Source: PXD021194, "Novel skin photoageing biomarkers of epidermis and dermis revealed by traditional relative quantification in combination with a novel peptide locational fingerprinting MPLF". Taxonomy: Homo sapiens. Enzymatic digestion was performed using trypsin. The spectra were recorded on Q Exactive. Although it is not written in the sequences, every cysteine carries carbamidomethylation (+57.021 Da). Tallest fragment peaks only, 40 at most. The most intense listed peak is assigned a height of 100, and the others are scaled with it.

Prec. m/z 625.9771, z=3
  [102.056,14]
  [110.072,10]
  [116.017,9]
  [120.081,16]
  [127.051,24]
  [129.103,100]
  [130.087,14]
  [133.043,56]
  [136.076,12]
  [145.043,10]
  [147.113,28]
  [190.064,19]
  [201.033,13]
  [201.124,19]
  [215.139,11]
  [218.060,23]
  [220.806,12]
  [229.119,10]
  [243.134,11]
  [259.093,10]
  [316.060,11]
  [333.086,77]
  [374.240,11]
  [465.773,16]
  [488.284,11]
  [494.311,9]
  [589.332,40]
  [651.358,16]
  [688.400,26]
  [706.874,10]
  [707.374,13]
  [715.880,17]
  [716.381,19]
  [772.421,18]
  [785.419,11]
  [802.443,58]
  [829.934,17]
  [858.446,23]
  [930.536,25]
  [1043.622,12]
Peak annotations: 102.056 imm E, 129.103 y1-H2O, 130.087 y1-NH3, 133.043 a1, 147.113 y1, 190.064 a2, 201.124 VT internal, 215.139 LE-CO internal, 218.060 b2, 229.119 DL internal, 243.134 LE internal, 259.093 EE internal, 333.086 b3, 374.240 y3, 465.773 y8 2+, 488.284 y4, 589.332 y5, 651.358 y11 2+, 688.400 y6, 706.874 y12-H2O 2+, 707.374 y12-H2O 2+ 13C, 715.880 y12 2+, 716.381 y12 2+ 13C, 772.421 y13 2+, 785.419 y7-NH3, 802.443 y7, 829.934 y14 2+, 858.446 y15 2+, 930.536 y8, 1043.622 y9
Proposed peptide: CGDLEEELKNVTNNLK (prob. 99%)
Calculated monoisotopic mass: 1874.9044 Da; Precursor error: +2.7 ppm; Bonds covered: 13 of 15; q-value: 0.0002; Protein match: Tropomyosin alpha-4 chain (TPM4, P67936); Location: 154-169; Species: Homo sapiens; Observed mass: 1874.909 Da; Order taken from the database: N14-L15